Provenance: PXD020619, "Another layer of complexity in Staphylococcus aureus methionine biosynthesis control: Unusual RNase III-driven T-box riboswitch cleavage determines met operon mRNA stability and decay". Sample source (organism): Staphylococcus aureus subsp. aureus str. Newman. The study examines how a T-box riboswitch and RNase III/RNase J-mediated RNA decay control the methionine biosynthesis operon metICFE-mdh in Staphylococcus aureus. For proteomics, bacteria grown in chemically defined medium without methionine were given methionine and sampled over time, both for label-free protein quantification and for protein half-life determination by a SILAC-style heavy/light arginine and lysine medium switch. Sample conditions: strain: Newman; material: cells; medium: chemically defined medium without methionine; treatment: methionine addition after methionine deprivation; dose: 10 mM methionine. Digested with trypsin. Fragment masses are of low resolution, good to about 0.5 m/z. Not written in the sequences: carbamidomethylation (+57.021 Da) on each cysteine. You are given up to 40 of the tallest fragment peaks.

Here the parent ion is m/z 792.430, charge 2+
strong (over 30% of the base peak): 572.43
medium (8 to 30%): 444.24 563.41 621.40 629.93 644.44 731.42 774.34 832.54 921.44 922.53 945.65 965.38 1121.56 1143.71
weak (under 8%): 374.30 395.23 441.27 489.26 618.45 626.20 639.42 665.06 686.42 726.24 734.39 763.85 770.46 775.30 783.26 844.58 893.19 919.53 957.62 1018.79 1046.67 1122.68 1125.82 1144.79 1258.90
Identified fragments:
374.30	y3
441.27	b4
489.26	y4
563.41	y10-H2O^2+
572.43	y10^2+
618.45	y5
621.40	b6-H2O
629.93	y11^2+
639.42	b6
686.42	y12^2+
731.42	y6
734.39	b7-H2O
832.54	y7
945.65	y8
1046.67	y9
1125.82	y10-H2O
1143.71	y10
1144.79	y10 M+1
Top hit: [-17.0265]-QTIDPTLTLEDVKK
How sure: confident, 99%
Modified residues: cyclisation to pyroglutamate on the N-terminus; Theoretical neutral mass: 1582.8454 Da; From protein: RNA polymerase sigma factor SigA (sigA, P0A0I8); Location: 11-24